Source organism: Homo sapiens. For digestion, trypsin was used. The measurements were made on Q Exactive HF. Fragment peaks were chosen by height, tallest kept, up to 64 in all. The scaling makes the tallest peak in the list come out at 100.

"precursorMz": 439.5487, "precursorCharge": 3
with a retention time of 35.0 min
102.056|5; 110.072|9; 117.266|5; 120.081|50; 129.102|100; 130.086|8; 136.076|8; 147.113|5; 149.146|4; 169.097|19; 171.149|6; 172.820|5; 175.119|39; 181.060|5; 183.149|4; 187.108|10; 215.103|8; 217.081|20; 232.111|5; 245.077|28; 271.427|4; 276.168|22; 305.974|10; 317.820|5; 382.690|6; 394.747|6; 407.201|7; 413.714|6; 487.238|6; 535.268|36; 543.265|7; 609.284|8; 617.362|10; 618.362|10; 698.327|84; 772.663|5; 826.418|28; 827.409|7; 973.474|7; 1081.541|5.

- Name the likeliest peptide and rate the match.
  {"VDEFKYQMTR": 0.99}

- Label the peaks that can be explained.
  y5 = 698.327, imm F = 120.081, y1 = 175.119, y4 = 535.268, internal-DE = 245.077, y6 = 826.418, y2 = 276.168, internal-DE-CO = 217.081, a2 = 187.108, imm Y = 136.076, b2 = 215.103, y9^2+ = 609.284, y3 = 407.201, y8-NH3^2+ = 543.265, y7 = 973.474, b6-H2O^2+ = 382.690, y6^2+ = 413.714, imm E = 102.056

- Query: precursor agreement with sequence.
  m/z (calc) = 439.5483; error = +0.9 ppm.

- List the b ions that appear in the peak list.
  b2.

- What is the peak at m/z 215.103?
  You are looking at b2 at m/z 215.103, which corresponds to the first 2 residues (VD), charge 1+.